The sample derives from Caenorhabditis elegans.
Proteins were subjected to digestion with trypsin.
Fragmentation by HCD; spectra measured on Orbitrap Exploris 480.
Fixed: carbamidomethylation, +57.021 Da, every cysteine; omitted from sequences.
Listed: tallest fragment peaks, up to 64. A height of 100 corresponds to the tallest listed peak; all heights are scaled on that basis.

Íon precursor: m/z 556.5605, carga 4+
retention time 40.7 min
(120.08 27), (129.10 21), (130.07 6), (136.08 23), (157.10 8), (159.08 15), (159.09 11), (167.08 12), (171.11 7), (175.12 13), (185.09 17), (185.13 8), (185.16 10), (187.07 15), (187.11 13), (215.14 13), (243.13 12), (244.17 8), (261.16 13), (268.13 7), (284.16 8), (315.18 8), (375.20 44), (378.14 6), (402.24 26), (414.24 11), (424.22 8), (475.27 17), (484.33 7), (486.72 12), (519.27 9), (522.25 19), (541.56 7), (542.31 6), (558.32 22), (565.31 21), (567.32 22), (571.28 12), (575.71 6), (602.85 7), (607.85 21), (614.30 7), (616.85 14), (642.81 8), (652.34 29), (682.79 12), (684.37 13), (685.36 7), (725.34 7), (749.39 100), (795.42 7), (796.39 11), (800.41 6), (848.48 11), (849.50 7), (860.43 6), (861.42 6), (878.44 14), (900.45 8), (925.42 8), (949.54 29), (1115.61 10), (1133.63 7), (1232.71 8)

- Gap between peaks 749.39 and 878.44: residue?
  A difference of 129.05 is observed; it matches glutamate (E), residue mass 129.04.

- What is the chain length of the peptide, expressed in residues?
  It has 20 residues.

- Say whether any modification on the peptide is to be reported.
  None to report.

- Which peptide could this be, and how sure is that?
  KIHVQEITPSVIEPSYGIGR
Confidence: high, 99%

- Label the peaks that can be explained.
  immonium Y: 136.08
internal PS-CO: 157.10
internal PS-H2O: 167.08
internal GI: 171.11
y(1): 175.12
internal PS: 185.09
internal SV: 187.11
internal IT: 215.14
internal EI: 243.13
internal PSV: 284.16
y(7)^2+: 375.20
y(4): 402.24
b(8)^2+: 475.27
b(10)-H2O^2+: 558.32
y(5): 565.31
b(10)^2+: 567.32
b(11)-H2O^2+: 607.85
b(11)^2+: 616.85
y(6): 652.34
y(7): 749.39
b(7): 848.48
y(8)-H2O: 860.43
y(8)-NH3: 861.42
y(8): 878.44
b(8): 949.54
b(10)-H2O: 1115.61
b(10): 1133.63
b(11): 1232.71

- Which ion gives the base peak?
  The ion observed at m/z 749.39 is y(7). It represents the last 7 residues (PSYGIGR), charge 1+.

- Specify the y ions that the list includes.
  y1, y4, y5, y6, y7 and y8.

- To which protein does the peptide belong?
  Glycine--tRNA ligase (gars-1, Q10039), residues 574 to 593.

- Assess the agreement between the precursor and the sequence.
  Theoretical m/z = 556.5588, thus error = +3.1 ppm.